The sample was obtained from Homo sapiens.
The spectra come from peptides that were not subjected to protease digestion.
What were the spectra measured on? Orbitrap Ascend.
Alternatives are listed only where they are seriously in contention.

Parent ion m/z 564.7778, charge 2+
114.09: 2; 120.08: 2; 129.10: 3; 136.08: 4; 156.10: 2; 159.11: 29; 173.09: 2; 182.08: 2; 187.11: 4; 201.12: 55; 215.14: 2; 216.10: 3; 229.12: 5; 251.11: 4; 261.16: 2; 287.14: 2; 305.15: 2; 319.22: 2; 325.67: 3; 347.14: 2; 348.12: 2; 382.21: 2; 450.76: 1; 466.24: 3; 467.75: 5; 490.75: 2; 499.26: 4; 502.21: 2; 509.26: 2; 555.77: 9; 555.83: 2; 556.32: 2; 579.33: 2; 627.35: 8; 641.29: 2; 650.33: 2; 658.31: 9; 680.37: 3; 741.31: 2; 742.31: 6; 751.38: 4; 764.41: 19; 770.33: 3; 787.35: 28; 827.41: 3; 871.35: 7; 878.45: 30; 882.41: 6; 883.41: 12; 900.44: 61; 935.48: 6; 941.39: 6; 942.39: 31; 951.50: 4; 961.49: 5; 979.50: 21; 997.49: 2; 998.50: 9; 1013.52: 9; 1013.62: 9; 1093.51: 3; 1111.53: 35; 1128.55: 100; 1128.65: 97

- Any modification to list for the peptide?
  No modifications to list.

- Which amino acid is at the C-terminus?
  Methionine (M)

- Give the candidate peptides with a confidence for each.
  DIIERHNTM
Match confidence: almost certain, 99%
Competing matches: -

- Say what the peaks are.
  201.12 is a2+, 216.10 is int. NT, 229.12 is b2+, 251.11 is y2+, 347.14 is y3-H2O+, 348.12 is y3-NH3+, 502.21 is y4+, 509.26 is int. RHNT, 555.77 is p-H2O++, 627.35 is b5+, 641.29 is y5-NH3+, 658.31 is y5+, 764.41 is b6+, 770.33 is y6-NH3+, 787.35 is y6+, 878.45 is b7+, 883.41 is y7-NH3+, 900.44 is y7+, 951.50 is a8+, 961.49 is b8-H2O+, 979.50 is b8+, 1013.52 is y8+, 1128.55 is p+

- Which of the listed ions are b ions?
  b2, b5, b6, b7 and b8.